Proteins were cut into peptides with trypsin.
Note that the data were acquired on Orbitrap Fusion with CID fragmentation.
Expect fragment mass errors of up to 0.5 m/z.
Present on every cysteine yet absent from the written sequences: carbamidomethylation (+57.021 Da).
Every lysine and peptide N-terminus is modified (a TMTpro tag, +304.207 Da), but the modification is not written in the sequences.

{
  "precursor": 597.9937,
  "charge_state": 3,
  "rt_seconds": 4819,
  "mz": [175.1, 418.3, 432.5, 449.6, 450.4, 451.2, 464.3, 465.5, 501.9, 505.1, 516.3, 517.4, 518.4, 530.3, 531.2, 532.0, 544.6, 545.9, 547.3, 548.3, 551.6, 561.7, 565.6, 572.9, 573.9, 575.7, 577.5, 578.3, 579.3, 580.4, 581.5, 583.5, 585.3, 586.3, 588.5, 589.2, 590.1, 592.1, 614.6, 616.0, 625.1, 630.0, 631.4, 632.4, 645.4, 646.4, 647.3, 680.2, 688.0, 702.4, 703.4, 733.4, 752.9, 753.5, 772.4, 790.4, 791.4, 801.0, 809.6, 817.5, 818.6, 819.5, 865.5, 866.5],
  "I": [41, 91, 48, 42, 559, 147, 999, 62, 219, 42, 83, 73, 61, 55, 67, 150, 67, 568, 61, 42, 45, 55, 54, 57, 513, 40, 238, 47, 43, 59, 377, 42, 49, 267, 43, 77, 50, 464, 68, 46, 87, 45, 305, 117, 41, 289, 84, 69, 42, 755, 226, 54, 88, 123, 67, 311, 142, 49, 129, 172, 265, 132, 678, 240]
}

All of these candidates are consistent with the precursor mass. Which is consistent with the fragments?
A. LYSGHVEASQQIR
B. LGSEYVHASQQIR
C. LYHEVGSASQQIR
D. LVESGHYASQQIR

It's D: LVESGHYASQQIR. b and y ion matches: 12 for A, 13 for B, 12 for C and 20 for D.

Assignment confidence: confident
Fragment matches:
  175.1 y1
  418.3 b1
  464.3 b6^2+
  501.9 y8^2+
  530.3 y9^2+
  545.9 b7^2+
  573.9 y10^2+
  581.5 b8^2+
  592.1 precursor-H2O^3+
  625.1 b9^2+
  631.4 y5
  632.4 y5 isotope
  646.4 b3
  647.3 b3 isotope
  688.0 y12^2+
  702.4 y6
  703.4 y6 isotope
  733.4 b4
  752.9 b11^2+
  790.4 b5
  791.4 b5 isotope
  809.6 b12^2+
  865.5 y7
  866.5 y7 isotope